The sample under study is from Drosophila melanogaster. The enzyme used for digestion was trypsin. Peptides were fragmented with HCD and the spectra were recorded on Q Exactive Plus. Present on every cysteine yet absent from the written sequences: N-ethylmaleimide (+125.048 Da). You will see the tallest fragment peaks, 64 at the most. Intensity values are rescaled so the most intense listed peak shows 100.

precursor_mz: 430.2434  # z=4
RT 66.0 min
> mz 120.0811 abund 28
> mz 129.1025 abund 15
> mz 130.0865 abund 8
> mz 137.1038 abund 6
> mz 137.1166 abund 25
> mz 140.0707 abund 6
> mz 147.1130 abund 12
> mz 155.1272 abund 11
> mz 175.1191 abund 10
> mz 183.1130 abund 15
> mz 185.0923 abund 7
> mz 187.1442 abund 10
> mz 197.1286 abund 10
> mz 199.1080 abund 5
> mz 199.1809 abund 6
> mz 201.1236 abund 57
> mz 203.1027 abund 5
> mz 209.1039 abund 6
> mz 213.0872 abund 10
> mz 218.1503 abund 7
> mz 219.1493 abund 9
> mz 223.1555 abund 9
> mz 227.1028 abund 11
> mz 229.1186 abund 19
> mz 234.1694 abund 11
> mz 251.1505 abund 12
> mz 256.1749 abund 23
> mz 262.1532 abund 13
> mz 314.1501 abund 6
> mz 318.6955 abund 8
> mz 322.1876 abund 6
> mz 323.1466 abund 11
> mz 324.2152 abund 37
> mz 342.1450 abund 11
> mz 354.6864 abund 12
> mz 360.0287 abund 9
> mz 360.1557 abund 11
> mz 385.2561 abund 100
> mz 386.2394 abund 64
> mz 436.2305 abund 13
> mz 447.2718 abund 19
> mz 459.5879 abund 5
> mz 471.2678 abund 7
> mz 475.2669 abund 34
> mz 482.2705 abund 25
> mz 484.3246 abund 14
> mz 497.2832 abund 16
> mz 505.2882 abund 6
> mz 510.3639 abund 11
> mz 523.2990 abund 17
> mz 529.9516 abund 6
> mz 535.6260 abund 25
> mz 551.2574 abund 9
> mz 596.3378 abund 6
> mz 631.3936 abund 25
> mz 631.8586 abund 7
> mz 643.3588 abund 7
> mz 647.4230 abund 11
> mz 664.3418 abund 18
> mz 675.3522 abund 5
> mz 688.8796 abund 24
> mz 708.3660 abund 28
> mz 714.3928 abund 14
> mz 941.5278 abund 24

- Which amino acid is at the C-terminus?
  Lysine, symbol K.

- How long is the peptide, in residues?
  15 residues in total.

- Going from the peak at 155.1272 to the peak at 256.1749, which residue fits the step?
  Gap of 101.0477 observed, consistent with residue mass 101.0477 for threonine (T).

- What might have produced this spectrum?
  LDLNAHIPK(+8)PEPETK(+8) (confidence 99%)

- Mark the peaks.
  y1 155.1272
y2 256.1749
y4 482.2705
y6 708.3660
y6(2+) 354.6864
y8 941.5278
y8(2+) 471.2678
y10(2+) 596.3378
y11(2+) 631.8586
y12(2+) 688.8796
y12(3+) 459.5879
y13(3+) 497.2832
y14(3+) 535.6260
b2 229.1186
b6 664.3418
y1-18 137.1166
a2 201.1236
internal AHI 322.1876
internal NAH 323.1466
internal LNAH 436.2305

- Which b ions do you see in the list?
  b2 and b6.